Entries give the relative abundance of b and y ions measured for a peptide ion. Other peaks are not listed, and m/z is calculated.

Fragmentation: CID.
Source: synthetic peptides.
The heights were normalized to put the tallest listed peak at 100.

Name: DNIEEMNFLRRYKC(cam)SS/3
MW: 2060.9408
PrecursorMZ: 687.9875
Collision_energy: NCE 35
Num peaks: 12
230.077 7 b2
343.161 2 b3
608.816 2 y9^2
644.271 2 y5
665.838 5 y10^2
731.358 14 y11^2
732.287 2 b6
795.879 36 y12^2
846.330 2 b7
855.425 5 b13^2
860.401 100 y13^2
916.943 45 y14^2

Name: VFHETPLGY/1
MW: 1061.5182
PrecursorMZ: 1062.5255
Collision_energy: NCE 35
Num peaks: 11
384.203 11 b3
449.239 11 y4
513.246 20 b4
550.287 17 y5
614.293 100 b5
679.330 1 y6
711.346 4 b6
816.389 36 y7
824.430 28 b7
881.452 44 b8
963.457 3 y8

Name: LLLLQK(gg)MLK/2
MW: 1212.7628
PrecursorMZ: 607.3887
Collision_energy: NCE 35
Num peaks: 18
227.175 43 b2
260.197 8 y2
340.259 36 b3
381.221 3 y5^2
391.237 15 y3
437.763 4 y6^2
453.344 10 b4
494.305 100 y7^2
550.847 49 y8^2
581.402 12 b5
633.375 35 y4
761.434 61 y5
823.540 11 b6
874.518 63 y6
954.581 12 b7
987.602 70 y7
1067.665 43 b8
1100.686 2 y8

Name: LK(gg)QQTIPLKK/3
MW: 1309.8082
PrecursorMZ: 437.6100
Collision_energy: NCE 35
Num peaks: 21
242.648 1 b3^2
243.176 12 y4^2
299.718 2 y5^2
350.242 1 y6^2
356.229 2 b2
357.201 16 b5^2
388.292 6 y3
413.743 9 b6^2
414.271 4 y7^2
462.269 2 b7^2
478.300 2 y8^2
484.288 3 b3
485.345 100 y4
518.811 4 b8^2
598.429 12 y5
599.369 14 y9^2
612.346 3 b4
699.476 2 y6
713.394 15 b5
826.478 4 b6
827.535 2 y7

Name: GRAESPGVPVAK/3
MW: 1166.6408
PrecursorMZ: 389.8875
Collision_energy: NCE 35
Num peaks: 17
207.639 30 y4^2
218.150 1 y2
251.124 11 b5^2
257.173 1 y5^2
299.651 9 b6^2
317.218 2 y3
328.162 5 b7^2
334.211 57 y7^2
377.727 100 y8^2
414.271 73 y4
501.242 24 b5
511.275 2 b11^2
513.340 3 y5
570.361 6 y6
655.316 6 b7
667.414 7 y7
754.384 9 b8

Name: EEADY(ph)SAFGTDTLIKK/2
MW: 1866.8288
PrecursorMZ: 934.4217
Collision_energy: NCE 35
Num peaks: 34
275.208 5 y2
330.130 3 b3
388.292 10 y3
438.263 4 y8^2
445.157 3 b4
501.376 7 y4
511.798 2 y9^2
547.316 5 y10^2
590.832 5 y11^2
602.424 51 y5
688.186 11 b5
712.347 55 y12^2
717.451 22 y6
769.861 26 y13^2
775.218 10 b6
805.379 68 y14^2
818.498 20 y7
846.255 8 b7
861.369 7 b15^2
869.900 71 y15^2
875.520 100 y8
993.324 15 b8
1022.588 53 y9
1050.345 3 b9
1093.625 37 y10
1151.393 4 b10
1180.657 38 y11
1266.420 13 b11
1367.468 2 b12
1423.687 9 y12
1480.552 4 b13
1538.714 5 y13
1593.636 9 b14
1721.731 5 b15